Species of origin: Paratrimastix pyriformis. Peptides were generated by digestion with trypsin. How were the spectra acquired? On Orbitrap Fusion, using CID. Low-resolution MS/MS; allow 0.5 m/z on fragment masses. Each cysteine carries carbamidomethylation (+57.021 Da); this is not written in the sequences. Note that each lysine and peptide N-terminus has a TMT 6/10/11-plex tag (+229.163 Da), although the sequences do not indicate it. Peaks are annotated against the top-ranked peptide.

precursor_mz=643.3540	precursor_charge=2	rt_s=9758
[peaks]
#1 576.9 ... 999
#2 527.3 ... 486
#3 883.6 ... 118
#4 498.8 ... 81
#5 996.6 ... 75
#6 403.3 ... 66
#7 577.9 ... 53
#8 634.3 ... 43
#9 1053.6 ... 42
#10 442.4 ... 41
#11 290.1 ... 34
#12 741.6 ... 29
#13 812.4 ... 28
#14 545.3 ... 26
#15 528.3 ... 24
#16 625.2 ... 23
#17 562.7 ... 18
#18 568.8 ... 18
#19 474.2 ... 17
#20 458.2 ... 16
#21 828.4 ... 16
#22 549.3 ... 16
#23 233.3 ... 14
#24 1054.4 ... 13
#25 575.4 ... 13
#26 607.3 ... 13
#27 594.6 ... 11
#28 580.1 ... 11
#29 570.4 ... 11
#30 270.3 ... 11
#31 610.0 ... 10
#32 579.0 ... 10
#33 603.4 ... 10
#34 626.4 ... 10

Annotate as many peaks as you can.
290.1 y3 +GVD, 403.3 y4 +L, 545.3 y6 +AA, 741.6 b4, 812.4 b5 +A, 883.6 b6 +A, 996.6 b7 +L, 498.8 b7(2+), 1053.6 b8 +G, 527.3 a3, 634.3 prec-H2O(2+), 1054.4 b8 isotope

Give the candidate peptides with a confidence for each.
  DLPWAALGVD 99%

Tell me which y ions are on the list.
y3, y4 and y6.